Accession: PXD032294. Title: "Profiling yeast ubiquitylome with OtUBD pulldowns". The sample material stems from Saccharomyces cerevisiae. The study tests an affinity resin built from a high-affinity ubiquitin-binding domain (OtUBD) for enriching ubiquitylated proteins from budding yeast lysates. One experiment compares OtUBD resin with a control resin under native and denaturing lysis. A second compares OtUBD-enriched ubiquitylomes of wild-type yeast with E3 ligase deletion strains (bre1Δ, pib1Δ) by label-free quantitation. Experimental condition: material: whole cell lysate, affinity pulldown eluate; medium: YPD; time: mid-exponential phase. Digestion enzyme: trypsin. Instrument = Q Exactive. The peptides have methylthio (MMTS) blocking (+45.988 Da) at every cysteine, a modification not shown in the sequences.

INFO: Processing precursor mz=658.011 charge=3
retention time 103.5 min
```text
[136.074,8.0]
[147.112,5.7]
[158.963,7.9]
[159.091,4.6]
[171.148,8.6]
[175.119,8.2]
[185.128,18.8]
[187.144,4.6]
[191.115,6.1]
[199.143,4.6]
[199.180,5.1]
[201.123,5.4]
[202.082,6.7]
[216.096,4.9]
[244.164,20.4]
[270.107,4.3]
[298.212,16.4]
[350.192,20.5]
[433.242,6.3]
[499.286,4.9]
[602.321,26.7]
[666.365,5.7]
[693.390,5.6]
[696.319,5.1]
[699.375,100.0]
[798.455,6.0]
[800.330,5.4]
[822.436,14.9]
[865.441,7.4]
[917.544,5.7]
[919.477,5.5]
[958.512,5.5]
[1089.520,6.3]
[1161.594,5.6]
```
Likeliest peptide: ALLSNASQLEM(ox)VPPSATAR - probable
Modifications: oxidation on M11
Formula: C83H142N24O29S
Explained intensity: 56%
Cleavages seen: 6 of 18
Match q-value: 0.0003
Protein match: Protein NSG1 (NSG1, P38837)
Protein positions: 70-88
Peak annotations:
- y1, 175.119
- y6, 602.321
- y7, 699.375
- y7^2, 350.192
- b2, 185.128
- b3, 298.212
- b5, 499.286
- internal LS, 201.123
- internal SN, 202.082
- internal SQ, 216.096